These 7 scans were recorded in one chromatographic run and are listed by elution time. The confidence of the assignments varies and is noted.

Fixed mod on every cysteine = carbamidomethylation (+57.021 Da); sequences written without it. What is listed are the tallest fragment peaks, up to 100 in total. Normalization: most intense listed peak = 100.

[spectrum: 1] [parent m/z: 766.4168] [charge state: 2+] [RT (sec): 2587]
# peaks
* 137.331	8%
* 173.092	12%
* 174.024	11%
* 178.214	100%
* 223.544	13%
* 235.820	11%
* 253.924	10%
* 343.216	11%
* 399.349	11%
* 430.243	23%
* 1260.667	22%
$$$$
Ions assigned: 430.243: y(4), 1260.667: y(10), 173.092: b(2)
Best candidate: TAVSEKMLK(+114.04)PTGR, 50%; alternatively TAVSEK(+114.04)MLKPTGR, 40%
From protein: Exosome complex exonuclease RRP44 (DIS3, Q9Y2L1)

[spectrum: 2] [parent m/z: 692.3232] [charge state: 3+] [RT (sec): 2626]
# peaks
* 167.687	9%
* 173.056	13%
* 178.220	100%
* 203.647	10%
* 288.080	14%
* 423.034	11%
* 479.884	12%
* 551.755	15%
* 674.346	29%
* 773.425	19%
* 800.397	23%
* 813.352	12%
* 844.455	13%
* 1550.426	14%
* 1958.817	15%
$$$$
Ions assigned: 800.397: y(13)(2+), 173.056: b(2), 288.080: b(3)
Best candidate: DGDSTSTLEEHSEGK(+114.04)QIK, 55%

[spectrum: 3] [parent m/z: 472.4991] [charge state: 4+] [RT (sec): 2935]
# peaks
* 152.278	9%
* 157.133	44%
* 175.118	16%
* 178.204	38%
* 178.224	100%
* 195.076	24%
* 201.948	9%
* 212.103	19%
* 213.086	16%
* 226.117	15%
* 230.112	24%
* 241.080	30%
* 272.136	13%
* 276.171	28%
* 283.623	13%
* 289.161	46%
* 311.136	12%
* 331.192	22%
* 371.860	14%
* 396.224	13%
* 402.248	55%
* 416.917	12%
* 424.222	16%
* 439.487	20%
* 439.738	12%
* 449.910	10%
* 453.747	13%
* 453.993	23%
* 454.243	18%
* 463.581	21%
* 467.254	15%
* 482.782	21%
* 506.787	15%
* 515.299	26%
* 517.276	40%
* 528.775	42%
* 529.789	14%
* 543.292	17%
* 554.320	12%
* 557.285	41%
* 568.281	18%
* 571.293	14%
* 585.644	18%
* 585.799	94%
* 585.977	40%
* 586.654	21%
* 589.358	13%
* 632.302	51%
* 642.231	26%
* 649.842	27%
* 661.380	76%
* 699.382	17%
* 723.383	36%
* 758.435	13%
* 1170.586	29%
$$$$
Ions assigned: 175.118: y(1), 289.161: y(2), 402.248: y(3), 517.276: y(4), 632.302: y(5), 1170.586: y(9), 585.799: y(9)(2+), 649.842: y(10)(2+), 723.383: y(11)(2+), 272.136: y(2)-NH3, 241.080: b(2)-NH3, 311.136: b(3)-H2O, 424.222: b(4)-H2O, 571.293: b(5)-H2O, 699.382: b(6)-H2O, 230.112: a(2)
Best candidate: QEALFKPQAK(+114.04)DDINR, 70%; alternatively QEALFK(+114.04)PQAKDDINR, 25%
From protein: TRAF family member-associated NF-kappa-B activator (TANK, Q92844)

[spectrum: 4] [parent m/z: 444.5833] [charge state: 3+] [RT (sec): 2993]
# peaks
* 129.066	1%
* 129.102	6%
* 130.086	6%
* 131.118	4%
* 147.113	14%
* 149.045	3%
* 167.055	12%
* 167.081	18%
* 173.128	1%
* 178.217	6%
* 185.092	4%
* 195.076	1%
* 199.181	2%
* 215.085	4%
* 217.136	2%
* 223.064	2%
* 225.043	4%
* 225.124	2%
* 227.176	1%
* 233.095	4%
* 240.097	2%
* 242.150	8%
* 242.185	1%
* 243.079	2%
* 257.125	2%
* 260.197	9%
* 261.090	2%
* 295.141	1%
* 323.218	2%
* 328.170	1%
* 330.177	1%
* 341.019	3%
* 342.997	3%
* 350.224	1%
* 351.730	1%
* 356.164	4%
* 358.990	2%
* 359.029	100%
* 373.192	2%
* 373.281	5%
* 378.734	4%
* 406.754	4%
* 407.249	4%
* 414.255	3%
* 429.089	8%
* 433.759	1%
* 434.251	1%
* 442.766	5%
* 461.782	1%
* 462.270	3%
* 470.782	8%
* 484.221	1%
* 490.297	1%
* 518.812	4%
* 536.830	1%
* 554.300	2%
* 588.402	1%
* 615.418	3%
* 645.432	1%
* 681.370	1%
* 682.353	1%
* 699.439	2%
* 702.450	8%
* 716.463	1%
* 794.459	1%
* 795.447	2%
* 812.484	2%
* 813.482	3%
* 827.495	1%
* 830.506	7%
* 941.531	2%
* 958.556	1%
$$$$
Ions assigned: 147.113: y(1), 260.197: y(2), 373.281: y(3), 615.418: y(4), 702.450: y(5), 351.730: y(5)(2+), 830.506: y(6), 261.090: b(2), 129.102: y(1)-H2O, 130.086: y(1)-NH3, 242.185: y(2)-H2O, 813.482: y(6)-NH3, 406.754: y(6)-H2O(2+), 407.249: y(6)-NH3(2+), 941.531: y(7)-NH3, 470.782: y(7)-H2O(2+), 243.079: b(2)-H2O, 356.164: b(3)-H2O, 484.221: b(4)-H2O, 233.095: a(2), 373.192: int. MLQ
Best candidate: EMLQQSK(+114.04)ILK, 99%
Calculated mass: 1330.7279 Da; Matched intensity: 28%

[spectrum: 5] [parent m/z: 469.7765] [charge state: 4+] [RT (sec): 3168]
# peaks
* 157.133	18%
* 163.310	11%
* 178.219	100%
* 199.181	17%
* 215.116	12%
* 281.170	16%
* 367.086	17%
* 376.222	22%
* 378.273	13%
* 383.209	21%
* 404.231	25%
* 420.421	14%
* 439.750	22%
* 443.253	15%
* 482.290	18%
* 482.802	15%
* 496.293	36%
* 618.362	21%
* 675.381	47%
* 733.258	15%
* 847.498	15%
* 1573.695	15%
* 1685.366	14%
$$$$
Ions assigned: 376.222: y(4), 618.362: y(5), 675.381: y(6), 383.209: b(7)(2+), 439.750: b(8)(2+), 496.293: b(9)(2+), 157.133: a(2)
Best candidate: ALKPMHSLIPLGK(+114.04)SAAK, 90%
Calculated mass: 1875.0764 Da; Matched intensity: 36%; From protein: Lipopolysaccharide-responsive and beige-like anchor protein (LRBA, P50851)

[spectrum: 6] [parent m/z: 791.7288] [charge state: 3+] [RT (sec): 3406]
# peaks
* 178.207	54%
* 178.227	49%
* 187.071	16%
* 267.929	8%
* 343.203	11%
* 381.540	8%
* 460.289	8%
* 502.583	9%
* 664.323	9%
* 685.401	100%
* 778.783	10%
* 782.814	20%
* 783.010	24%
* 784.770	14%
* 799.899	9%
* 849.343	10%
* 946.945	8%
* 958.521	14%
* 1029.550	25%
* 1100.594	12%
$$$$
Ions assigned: 460.289: y(3), 685.401: y(5), 343.203: y(5)(2+), 958.521: y(7), 1029.550: y(8), 1100.594: y(9), 799.899: y(14)-H2O(2+), 187.071: int. GE
Best candidate: QLGEVTEQTEGTAACIPQK(+114.04)AK, 85%
Calculated mass: 2372.1642 Da; Matched intensity: 47%; From protein: Next to BRCA1 gene 1 protein (NBR1, Q14596)

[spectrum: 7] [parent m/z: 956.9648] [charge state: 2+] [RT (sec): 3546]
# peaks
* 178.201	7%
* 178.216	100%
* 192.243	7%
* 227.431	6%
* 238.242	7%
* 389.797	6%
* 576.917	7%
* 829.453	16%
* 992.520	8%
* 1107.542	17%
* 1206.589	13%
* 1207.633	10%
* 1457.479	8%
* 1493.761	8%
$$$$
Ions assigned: 829.453: y(7), 992.520: y(8), 1107.542: y(9), 1206.589: y(10), 1493.761: y(13)
Best candidate: AGFSGGMVVDYPNSAK(+114.04)AK, 85%
Calculated mass: 1911.9149 Da; Matched intensity: 28%; From protein: 18S rRNA (guanine-N(7))-methyltransferase (BUD23, O43709)

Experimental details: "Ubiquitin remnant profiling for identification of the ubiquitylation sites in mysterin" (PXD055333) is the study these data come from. Species of origin: Homo sapiens. Sample details: strain: HEK293T; material: cells; extract: K-ε-GG ubiquitin remnant peptide enrichment. Digested with trypsin. Instrument: Orbitrap Fusion Lumos, HCD.